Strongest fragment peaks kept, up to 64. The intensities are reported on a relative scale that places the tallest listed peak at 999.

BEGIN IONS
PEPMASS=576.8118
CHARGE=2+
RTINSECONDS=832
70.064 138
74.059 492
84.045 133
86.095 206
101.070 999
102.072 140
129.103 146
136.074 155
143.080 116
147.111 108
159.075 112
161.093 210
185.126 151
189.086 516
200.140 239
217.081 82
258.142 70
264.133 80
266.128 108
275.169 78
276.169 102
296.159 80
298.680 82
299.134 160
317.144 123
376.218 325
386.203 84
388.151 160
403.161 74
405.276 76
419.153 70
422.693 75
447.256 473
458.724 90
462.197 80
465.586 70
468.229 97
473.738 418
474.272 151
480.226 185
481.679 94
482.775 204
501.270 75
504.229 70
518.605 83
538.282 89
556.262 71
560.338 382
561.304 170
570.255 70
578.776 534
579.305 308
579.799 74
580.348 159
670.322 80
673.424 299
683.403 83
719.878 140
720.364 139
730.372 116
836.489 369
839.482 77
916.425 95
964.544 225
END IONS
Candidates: {"TSQYLLATQK": 0.99}
Modified residues: none
Molecular formula: C51H85N13O17
Mass error: -8.3 ppm
Backbone bonds with an ion: 8 of 9
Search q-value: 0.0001
Taxon: Pseudomonas taiwanensis
Residues the ladder does not order: T1-S2
Ion assignments: 74.059 a1 | 84.045 imm Q-17 | 86.095 imm L/I | 101.070 imm Q | 102.072 imm Q isotope | 129.103 y1-18 | 136.074 imm Y | 147.111 y1 | 161.093 a2 | 185.126 int(LA) | 189.086 b2 | 258.142 y2-17 | 275.169 y2 | 299.134 b3-18 | 317.144 b3 | 376.218 y3 | 447.256 y4 | 462.197 b4-18 | 482.775 y8^2+ | 560.338 y5 | 673.424 y6 | 836.489 y7 | 964.544 y8

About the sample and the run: The sample was prepared from Pseudomonas taiwanensis. Recorded for this sample: strain: VLB120; material: cells. Digest: trypsin. Instrument of acquisition: 6550 iFunnel Q-TOF LC/MS.